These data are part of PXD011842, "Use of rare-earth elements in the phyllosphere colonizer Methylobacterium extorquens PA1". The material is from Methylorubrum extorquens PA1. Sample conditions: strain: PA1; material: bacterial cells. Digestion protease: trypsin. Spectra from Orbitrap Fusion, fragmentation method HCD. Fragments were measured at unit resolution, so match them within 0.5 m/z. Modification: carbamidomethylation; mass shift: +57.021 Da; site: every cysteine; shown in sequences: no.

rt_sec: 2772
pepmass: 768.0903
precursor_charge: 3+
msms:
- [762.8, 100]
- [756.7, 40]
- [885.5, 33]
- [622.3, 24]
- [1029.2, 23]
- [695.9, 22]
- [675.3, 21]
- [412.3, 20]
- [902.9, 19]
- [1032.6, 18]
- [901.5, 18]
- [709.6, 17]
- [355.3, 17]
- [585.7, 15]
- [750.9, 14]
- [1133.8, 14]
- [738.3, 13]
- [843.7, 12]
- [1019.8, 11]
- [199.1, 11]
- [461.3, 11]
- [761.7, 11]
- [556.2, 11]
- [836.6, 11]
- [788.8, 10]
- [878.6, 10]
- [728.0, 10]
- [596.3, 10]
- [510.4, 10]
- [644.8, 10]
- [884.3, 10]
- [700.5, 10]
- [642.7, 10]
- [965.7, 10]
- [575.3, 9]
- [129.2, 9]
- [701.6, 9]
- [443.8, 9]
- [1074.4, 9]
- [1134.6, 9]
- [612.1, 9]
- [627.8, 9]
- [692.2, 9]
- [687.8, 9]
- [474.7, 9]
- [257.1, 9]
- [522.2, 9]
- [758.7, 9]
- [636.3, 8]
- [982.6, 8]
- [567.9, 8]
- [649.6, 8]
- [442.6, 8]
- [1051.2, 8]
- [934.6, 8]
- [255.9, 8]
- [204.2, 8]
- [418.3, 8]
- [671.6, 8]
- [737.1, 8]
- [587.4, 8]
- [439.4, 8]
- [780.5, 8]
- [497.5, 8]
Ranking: {"VVRPGGGIVLANHFGQSNGPVAR": 0.99}
Mods: none | Molecular formula: C101H164N34O28 | Calculated monoisotopic mass: 2301.2454 Da | Share of listed intensity explained: 25% | Bond coverage: 9 of 22 | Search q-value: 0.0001 | Taxon: Methylorubrum extorquens
Peak annotations: y7 at 700.5, y9 +GQ at 885.5, y10 +F at 1032.6, b3 +VVR at 355.3, b11 at 1019.8, b11++ at 510.4, b12 +N at 1133.8, b14++ +HF at 709.6, b15++ +G at 738.3, b18++ +QSN at 902.9, b21++ +GPV at 1029.2, y20-H2O++ at 965.7, b17-H2O++ at 836.6, b12 isotope at 1134.6